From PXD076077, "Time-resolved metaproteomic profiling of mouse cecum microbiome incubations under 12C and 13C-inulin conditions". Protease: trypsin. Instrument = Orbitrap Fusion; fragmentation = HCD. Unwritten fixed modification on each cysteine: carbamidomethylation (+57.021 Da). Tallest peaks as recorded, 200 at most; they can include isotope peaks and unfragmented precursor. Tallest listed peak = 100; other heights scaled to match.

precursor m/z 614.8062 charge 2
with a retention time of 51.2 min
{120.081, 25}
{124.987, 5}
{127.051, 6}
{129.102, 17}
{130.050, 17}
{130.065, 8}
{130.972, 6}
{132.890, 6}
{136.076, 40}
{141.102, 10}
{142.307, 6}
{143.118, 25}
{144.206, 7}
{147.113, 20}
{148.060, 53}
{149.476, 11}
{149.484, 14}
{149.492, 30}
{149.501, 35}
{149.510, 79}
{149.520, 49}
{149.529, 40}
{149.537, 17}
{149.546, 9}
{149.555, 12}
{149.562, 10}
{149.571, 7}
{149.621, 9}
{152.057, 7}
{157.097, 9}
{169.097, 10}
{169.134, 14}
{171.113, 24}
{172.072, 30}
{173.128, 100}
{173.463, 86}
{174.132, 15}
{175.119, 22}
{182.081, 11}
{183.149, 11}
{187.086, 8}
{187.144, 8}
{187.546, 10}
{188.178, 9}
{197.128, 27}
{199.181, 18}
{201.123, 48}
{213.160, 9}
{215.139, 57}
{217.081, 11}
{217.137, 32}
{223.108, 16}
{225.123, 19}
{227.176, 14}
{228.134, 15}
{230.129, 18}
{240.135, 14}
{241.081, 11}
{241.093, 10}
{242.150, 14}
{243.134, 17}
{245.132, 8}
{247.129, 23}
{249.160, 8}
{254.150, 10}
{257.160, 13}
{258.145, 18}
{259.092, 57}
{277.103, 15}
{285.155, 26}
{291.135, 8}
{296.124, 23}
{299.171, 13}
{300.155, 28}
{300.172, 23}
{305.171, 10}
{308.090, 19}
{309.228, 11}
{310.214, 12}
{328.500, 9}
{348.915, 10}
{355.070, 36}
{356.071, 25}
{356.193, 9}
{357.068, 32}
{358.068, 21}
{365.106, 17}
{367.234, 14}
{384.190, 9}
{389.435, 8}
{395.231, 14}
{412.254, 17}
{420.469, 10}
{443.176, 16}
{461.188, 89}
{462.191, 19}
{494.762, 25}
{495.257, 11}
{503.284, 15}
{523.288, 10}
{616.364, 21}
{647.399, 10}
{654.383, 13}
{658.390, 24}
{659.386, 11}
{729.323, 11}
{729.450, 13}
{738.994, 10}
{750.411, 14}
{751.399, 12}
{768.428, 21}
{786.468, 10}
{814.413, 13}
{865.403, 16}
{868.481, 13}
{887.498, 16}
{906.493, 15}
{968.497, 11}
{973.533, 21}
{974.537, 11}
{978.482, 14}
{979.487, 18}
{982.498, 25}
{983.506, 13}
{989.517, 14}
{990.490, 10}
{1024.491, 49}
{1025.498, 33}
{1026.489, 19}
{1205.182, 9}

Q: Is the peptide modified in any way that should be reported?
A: Modifications to report: none.

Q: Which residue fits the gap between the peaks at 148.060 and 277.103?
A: The step is 129.043; glutamate (E) has residue mass 129.043 and matches it.

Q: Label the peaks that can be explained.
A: y1+ = 148.060, y2+ = 277.103, y4+ = 461.188, b2+ = 243.134, b3+ = 300.155, b6+ = 654.383, b7+ = 768.428, y1-H2O+ = 130.050, y2-H2O+ = 259.092, y4-H2O+ = 443.176, b2-H2O+ = 225.123, b4-H2O+ = 395.231, b5-H2O+ = 523.288, b7-H2O+ = 750.411, b7-NH3+ = 751.399, a2+ = 215.139, internal GLQ = 299.171, internal QLN = 356.193, internal LGLQ = 412.254, y4+ 13C = 462.191

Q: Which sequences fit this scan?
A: ELGLQLNPSEE (0.99)

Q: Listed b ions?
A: b2, b3, b6 and b7.

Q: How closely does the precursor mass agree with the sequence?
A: The calculated value is m/z 614.8064, and the resulting error is -0.4 ppm.

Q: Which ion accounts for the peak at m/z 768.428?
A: m/z 768.428 represents b7+, namely the first 7 residues (ELGLQLN), charge 1+.

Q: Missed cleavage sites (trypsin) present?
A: None.